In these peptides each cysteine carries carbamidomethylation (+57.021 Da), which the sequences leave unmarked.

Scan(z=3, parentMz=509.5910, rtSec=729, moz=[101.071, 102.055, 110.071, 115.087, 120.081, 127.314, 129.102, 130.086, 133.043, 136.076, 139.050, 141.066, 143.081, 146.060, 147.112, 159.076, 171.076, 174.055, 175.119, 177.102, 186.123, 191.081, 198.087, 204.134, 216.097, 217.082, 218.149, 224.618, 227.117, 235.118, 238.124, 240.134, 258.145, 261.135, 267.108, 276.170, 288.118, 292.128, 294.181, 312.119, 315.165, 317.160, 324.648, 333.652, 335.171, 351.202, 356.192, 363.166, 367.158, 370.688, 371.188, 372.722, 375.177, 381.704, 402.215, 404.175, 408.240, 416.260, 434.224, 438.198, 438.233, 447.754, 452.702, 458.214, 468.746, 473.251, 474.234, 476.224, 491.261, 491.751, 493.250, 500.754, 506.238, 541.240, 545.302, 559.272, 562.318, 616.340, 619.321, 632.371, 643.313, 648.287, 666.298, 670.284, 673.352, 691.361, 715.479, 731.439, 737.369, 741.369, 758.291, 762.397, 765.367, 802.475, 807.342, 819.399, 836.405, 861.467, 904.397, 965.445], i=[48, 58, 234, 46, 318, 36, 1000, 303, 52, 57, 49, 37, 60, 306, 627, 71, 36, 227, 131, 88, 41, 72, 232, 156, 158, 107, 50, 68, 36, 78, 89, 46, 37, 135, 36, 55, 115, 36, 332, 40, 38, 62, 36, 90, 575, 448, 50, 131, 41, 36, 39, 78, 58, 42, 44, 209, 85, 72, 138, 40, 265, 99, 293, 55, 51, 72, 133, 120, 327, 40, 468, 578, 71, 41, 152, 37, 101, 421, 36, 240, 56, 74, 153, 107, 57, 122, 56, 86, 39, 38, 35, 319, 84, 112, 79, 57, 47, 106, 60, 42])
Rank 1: HINDWVAEKTEGK 99%
Chemical formula: C67H103N19O22
Mass error: -0.9 ppm
Matched intensity: 30%
Protein match: Serpin B8 (SERPINB8, P50452)
Position in protein: 131-143
Organism: Homo sapiens
Residues the ladder does not order: H1-W5, T10-E11
Peak identities: 102.055 is imm E; 110.071 is imm H; 129.102 is y1-H2O; 130.086 is y1-NH3; 147.112 is y1; 186.123 is y2-H2O; 204.134 is y2; 288.118 is internal TEG; 315.165 is y3-H2O; 324.648 is b5-H2O 2+; 333.652 is b5 2+; 381.704 is y7 2+; 434.224 is y4; 562.318 is y5; 648.287 is b5-H2O; 666.298 is b5; 673.352 is y6-H2O; 691.361 is y6; 737.369 is a6; 762.397 is y7; 765.367 is b6; 836.405 is b7; 861.467 is y8; 965.445 is b8

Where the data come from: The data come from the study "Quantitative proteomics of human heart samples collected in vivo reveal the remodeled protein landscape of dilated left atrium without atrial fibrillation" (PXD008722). The sample material stems from Homo sapiens. Recorded for this sample: material: right atrium biopsy; clinical group: mitral valve regurgitation; fraction: 11. Proteolysis: trypsin. Mass spectrometer: Q Exactive. Fragmentation method: HCD.